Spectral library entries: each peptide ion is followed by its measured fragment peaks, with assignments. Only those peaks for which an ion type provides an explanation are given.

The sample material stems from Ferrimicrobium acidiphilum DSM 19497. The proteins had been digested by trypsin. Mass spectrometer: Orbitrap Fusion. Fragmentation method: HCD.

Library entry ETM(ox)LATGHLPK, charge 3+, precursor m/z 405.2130
129.102: 253 (y1-H2O+)
130.086: 164 (y1-NH3+)
147.113: 272 (y1+)
213.087: 165 (b2-H2O+)
226.156: 149 (y2-H2O+)
244.166: 915 (y2+)
296.136: 221 (internal TGH)
326.694: 937 (y6++)
357.251: 377 (y3+)
360.124: 583 (b3-H2O+)
362.211: 1000 (y7++)
409.221: 346 (internal TGHL)
418.755: 238 (y8++)
551.335: 591 (y5+)
652.381: 806 (y6+)
723.414: 658 (y7+)
How sure: 0.99

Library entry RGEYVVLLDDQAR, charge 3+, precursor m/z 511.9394
175.118: 35 (y1+)
246.156: 38 (y2+)
343.169: 42 (b3+)
352.693: 95 (b6++)
374.215: 154 (y3+)
489.242: 273 (y4+)
506.238: 173 (b4+)
577.313: 131 (a5+)
604.271: 1000 (y5+)
605.300: 802 (b5+)
676.378: 214 (a6+)
699.344: 28 (y6-H2O+)
704.375: 947 (b6+)
717.356: 826 (y6+)
789.462: 111 (a7+)
817.460: 517 (b7+)
830.439: 508 (y7+)
929.509: 91 (y8+)
How sure: 0.99

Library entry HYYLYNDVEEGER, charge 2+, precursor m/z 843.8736
175.118: 32 (y1+)
273.135: 272 (a2+)
301.129: 353 (b2+)
327.134: 35 (internal YY)
361.184: 46 (y3+)
446.183: 170 (b3-H2O+)
464.194: 130 (b3+)
490.225: 54 (y4+)
577.278: 85 (b4+)
718.341: 150 (y6+)
833.361: 61 (y7+)
834.875: 129 (precursor-H2O++)
947.410: 134 (y8+)
969.415: 38 (b7+)
1110.472: 336 (y9+)
1223.557: 350 (y10+)
1386.618: 1000 (y11+)
1549.688: 286 (y12+)
How sure: 0.99

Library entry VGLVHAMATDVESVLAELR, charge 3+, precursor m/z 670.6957
288.203: 158 (y2+)
417.245: 204 (y3+)
488.285: 582 (y4+)
498.255: 330 (b10++)
547.787: 128 (b11++)
601.369: 1000 (y5+)
612.307: 136 (b12++)
646.825: 310 (b13-H2O++)
655.826: 91 (b13++)
700.435: 261 (y6+)
708.390: 102 (b7+)
779.430: 111 (b8+)
787.469: 657 (y7+)
916.510: 529 (y8+)
995.501: 819 (b10+)
1094.568: 380 (b11+)
1223.616: 139 (b12+)
1292.645: 335 (b13-H2O+)
How sure: 0.99

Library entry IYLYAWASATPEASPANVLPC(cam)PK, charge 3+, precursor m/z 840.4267
159.091: 334 (immonium W)
249.159: 207 (a2+)
277.154: 262 (b2+)
390.239: 158 (b3+)
498.269: 430 (y9++)
501.248: 724 (y4+)
511.254: 144 (internal YLYA)
541.788: 124 (y10++)
614.330: 390 (y5+)
690.351: 423 (y13++)
713.394: 125 (y6+)
810.418: 174 (b6+)
827.441: 273 (y7+)
881.453: 195 (b7+)
898.479: 150 (y8+)
995.529: 1000 (y9+)
1082.559: 365 (y10+)
1122.560: 142 (b10-H2O+)
1140.561: 164 (b10+)
1153.601: 203 (y11+)
1362.684: 129 (y13-NH3+)
1379.690: 577 (y13+)
How sure: 0.99